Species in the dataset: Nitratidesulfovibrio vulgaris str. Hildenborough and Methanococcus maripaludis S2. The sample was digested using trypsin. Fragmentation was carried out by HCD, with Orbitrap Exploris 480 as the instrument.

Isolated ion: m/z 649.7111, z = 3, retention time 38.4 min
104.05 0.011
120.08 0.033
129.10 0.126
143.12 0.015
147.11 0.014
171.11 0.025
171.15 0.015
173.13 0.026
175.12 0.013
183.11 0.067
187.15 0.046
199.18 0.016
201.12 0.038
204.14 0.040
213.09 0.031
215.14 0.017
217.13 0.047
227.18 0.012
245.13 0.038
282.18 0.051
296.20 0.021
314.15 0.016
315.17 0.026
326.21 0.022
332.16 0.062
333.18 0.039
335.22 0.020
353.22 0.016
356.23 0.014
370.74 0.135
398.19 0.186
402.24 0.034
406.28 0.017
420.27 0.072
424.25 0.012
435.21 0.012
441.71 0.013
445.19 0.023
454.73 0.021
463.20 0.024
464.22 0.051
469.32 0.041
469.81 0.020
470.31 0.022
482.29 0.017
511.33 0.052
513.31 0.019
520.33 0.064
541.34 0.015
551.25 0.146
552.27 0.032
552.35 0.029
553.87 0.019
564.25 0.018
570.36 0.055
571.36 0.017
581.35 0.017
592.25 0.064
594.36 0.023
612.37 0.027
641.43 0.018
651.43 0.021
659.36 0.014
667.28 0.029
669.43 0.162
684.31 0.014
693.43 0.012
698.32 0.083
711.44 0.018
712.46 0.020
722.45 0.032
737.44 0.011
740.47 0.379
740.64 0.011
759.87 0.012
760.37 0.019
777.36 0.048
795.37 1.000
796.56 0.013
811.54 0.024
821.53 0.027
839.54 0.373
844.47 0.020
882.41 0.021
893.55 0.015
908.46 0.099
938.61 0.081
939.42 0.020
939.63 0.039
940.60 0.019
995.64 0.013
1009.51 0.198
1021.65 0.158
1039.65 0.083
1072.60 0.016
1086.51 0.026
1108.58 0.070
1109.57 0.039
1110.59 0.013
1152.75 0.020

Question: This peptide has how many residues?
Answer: It contains 19 residues.

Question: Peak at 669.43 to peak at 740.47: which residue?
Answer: gap=71.04; residue=alanine (A); residue mass=71.04

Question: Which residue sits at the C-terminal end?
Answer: Lysine, written K.

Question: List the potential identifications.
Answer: KVGALTVAVVTLPFSMEGK (prob. 99%)

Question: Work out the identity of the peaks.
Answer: imm. M at 104.05; imm. F at 120.08; y1-H2O at 129.10; int VA-CO at 143.12; y1 at 147.11; int VA at 171.11; int TV-CO at 173.13; int TV-H2O at 183.11; int LT-CO at 187.15; int TV at 201.12; y2 at 204.14; int LT at 215.14; int PF-CO at 217.13; int PF at 245.13; int PFS-H2O at 314.15; y3-H2O at 315.17; b7-H2O++ at 326.21; int PFS at 332.16; y3 at 333.18; b7++ at 335.22; b4 at 356.23; b8++ at 370.74; y7++ at 398.19; b9++ at 420.27; y8++ at 454.73; int PFSM at 463.20; y4 at 464.22; b5 at 469.32; b10++ at 469.81; b10++ 13C at 470.31; b11-H2O++ at 511.33; b11++ at 520.33; y5 at 551.25; b6-H2O at 552.35; b6 at 570.36; int PFSME at 592.25; b7-H2O at 651.43; b7 at 669.43; y6 at 698.32; b8 at 740.47; y7-H2O at 777.36; y7 at 795.37; a9 at 811.54; b9-H2O at 821.53; b9 at 839.54; y8 at 908.46; b10 at 938.61; y9 at 1009.51; b11-H2O at 1021.65; b11 at 1039.65; y10 at 1108.58; b12 at 1152.75

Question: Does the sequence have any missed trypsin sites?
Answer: 1, located after K1.

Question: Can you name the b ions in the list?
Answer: b4, b5, b6, b7, b8, b9, b10, b11 and b12.

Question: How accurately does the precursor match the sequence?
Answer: Theory gives m/z 649.7043; the error is then +10.5 ppm.